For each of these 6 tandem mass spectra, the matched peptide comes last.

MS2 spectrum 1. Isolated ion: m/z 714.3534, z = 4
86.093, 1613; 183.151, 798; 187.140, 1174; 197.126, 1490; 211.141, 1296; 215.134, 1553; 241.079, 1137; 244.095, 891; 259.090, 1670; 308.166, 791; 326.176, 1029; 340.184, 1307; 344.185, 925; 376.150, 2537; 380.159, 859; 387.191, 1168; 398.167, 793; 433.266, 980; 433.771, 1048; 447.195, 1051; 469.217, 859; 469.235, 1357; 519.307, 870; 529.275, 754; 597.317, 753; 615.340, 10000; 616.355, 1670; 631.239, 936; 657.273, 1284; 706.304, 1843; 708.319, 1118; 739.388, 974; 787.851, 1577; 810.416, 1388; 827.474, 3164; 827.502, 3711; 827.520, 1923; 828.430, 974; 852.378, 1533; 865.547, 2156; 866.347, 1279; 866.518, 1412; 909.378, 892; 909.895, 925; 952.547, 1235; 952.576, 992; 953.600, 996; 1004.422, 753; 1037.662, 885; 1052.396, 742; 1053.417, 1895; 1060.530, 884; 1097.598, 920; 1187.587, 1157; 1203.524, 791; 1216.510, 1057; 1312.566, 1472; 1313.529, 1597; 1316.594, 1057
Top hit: LTEVQDDKEEEEEENPLLVPLEEK (90%)
Ion assignments: b2-H2O at 197.126 | y5++ at 308.166 | b3-H2O at 326.176 | internal PLE at 340.184 | b3 at 344.185 | y3-H2O at 387.191 | y9++ at 519.307 | y5-H2O at 597.317 | y5 at 615.340 | b13++ at 787.851 | y7 at 827.474 | b15++ at 909.378 | b11 at 1316.594

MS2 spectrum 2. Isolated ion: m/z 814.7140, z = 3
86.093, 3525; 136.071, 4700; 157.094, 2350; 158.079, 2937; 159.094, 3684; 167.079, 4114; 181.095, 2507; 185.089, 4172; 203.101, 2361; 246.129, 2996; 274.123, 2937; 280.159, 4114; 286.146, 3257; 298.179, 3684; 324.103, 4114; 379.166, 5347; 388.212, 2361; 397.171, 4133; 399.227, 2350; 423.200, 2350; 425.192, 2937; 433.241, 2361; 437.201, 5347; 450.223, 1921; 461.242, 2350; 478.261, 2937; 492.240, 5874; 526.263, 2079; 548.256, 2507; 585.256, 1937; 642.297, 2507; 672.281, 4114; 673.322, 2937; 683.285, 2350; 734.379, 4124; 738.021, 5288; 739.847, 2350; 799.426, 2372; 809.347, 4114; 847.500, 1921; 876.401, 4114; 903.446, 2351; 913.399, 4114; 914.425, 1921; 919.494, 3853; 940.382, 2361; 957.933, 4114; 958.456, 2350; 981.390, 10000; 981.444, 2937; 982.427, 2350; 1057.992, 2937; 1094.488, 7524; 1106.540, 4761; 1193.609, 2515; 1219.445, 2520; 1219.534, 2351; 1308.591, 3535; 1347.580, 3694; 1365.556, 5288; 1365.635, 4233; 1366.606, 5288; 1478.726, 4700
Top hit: ETPSLYC[Carbamidomethyl]LLGDVLGDHSC[Carbamidomethyl]YDK (90%)
Ion assignments: a2 at 203.101 | internal TPS at 286.146 | internal PSL at 298.179 | b4-H2O at 397.171 | internal TPSL at 399.227 | internal PSLY at 461.242 | y5 at 672.281 | b6-H2O at 673.322 | y12++ at 683.285 | y13++ at 739.847 | y6 at 809.347 | y15++ at 876.401 | y16++ at 957.933 | y8 at 981.390 | y18++ at 1057.992 | y9 at 1094.488 | y19++ at 1106.540 | y11 at 1308.591 | y12-H2O at 1347.580 | y12 at 1365.556

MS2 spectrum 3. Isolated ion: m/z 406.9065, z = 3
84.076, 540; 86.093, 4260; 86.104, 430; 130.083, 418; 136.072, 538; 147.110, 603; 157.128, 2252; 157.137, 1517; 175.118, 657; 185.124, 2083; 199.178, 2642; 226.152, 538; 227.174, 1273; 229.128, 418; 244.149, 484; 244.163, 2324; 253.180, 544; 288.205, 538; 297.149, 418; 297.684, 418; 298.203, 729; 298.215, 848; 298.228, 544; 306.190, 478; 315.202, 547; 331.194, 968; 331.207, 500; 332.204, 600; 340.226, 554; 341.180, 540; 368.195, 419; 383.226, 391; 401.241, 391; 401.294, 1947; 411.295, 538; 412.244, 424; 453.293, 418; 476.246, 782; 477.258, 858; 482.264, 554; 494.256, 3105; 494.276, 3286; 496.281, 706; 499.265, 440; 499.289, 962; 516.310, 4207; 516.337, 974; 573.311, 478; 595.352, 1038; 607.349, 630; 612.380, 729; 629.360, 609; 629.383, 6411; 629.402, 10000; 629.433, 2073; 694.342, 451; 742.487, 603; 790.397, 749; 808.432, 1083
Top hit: LLALNSLYSPK (90%)
Ion assignments: y1 at 147.110 | a2 at 199.178 | b2 at 227.174 | y2 at 244.163 | b3 at 298.215 | y3 at 331.194 | b4 at 411.295 | y4-H2O at 476.246 | y4 at 494.256 | b6-NH3 at 595.352 | y5 at 607.349 | b6 at 612.380 | y7-H2O at 790.397 | y7 at 808.432

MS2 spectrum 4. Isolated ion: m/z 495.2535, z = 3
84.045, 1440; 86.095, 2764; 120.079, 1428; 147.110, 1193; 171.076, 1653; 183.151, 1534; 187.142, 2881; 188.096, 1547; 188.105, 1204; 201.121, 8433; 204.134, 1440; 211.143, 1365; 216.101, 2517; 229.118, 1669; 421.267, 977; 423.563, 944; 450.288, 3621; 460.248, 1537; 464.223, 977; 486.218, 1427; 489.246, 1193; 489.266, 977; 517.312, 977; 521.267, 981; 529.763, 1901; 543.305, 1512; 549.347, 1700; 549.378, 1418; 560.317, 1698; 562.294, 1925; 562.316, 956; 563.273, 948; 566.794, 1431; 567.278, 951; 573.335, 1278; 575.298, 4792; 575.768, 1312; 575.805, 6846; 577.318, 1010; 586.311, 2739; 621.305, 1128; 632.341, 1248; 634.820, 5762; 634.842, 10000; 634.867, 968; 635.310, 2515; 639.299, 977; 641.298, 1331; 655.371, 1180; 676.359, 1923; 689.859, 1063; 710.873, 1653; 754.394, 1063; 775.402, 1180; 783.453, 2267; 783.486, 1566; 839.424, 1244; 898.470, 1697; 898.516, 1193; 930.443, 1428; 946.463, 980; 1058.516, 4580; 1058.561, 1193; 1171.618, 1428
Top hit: NTPLC[Carbamidomethyl]DSFVFRK (99%)
Ion assignments: immonium L/I at 86.095 | immonium F at 120.079 | a2 at 188.105 | b2 at 216.101 | y3 at 450.288 | precursor-H2O+++ at 489.246 | y8++ at 529.763 | y4 at 549.347 | y9++ at 586.311 | y10++ at 634.820 | y11-H2O++ at 676.359 | y6 at 783.453 | y7 at 898.470 | y8 at 1058.516 | y9 at 1171.618

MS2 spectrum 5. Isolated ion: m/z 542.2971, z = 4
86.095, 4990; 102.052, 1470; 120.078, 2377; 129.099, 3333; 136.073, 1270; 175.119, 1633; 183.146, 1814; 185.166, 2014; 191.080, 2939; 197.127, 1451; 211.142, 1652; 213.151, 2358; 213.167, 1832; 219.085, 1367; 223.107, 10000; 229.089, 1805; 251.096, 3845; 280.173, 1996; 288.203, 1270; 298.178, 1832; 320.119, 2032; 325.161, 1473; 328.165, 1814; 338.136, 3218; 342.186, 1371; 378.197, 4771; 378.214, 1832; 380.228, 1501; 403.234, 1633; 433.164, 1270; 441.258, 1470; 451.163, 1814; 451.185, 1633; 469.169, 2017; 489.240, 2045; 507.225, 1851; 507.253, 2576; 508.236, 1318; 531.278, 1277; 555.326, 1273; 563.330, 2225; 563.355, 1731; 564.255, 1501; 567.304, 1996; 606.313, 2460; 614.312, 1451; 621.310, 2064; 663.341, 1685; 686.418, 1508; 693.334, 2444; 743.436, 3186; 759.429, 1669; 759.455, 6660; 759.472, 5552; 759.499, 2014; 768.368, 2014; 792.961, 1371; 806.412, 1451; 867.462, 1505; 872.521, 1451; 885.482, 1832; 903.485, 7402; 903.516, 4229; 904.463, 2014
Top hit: SYSMIVNNLLKPISVEGSSK (90%)
Ion assignments: immonium L/I at 86.095 | immonium Y at 136.073 | a2 at 223.107 | internal PIS at 298.178 | b3-H2O at 320.119 | b3 at 338.136 | y4 at 378.197 | b4-H2O at 451.163 | b4 at 469.169 | b5-H2O at 564.255 | y6 at 606.313 | y7 at 693.334 | y15++ at 792.961 | y8 at 806.412 | y9-H2O at 885.482 | y9 at 903.485

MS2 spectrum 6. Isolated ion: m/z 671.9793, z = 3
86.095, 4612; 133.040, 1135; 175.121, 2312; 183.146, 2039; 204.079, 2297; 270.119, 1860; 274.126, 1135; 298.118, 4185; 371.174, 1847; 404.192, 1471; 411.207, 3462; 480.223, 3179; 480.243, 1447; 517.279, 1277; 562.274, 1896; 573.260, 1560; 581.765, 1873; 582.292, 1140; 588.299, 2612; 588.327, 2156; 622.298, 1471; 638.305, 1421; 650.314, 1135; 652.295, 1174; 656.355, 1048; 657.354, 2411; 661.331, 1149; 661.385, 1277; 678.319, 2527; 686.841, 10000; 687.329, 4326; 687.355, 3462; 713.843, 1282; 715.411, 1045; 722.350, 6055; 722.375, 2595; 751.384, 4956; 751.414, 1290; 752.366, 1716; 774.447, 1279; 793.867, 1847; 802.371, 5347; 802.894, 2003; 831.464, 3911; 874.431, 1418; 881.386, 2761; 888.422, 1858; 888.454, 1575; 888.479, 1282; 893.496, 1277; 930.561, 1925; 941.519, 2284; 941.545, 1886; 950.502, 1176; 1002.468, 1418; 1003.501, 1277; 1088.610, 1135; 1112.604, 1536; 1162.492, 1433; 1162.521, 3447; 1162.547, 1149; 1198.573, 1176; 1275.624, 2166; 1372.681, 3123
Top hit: [Gln->pyro-Glu]-QWLC[Carbamidomethyl]APLC[Carbamidomethyl]NHYAINDR (99%)
Ion assignments: immonium L/I at 86.095 | y1 at 175.121 | a2 at 270.119 | b2 at 298.118 | y3 at 404.192 | b3 at 411.207 | y4 at 517.279 | y9-NH3++ at 573.260 | y9++ at 581.765 | y5 at 588.299 | y10++ at 638.305 | y11-NH3++ at 678.319 | y11++ at 686.841 | y12-NH3++ at 713.843 | y12++ at 722.350 | y6 at 751.384 | y13-NH3++ at 793.867 | y13++ at 802.371 | y7 at 888.422 | y8 at 1002.468 | y9 at 1162.492 | y10 at 1275.624 | y11 at 1372.681

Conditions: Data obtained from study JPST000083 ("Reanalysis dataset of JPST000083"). Source organism: Homo sapiens. Deep proteome profiling of a human induced pluripotent stem cell line by single-shot LC-MS/MS on a two-meter monolithic silica C18 capillary column without prefractionation. there are no experimental groups. The protease here was trypsin. Mass spectrometer: TripleTOF 5600.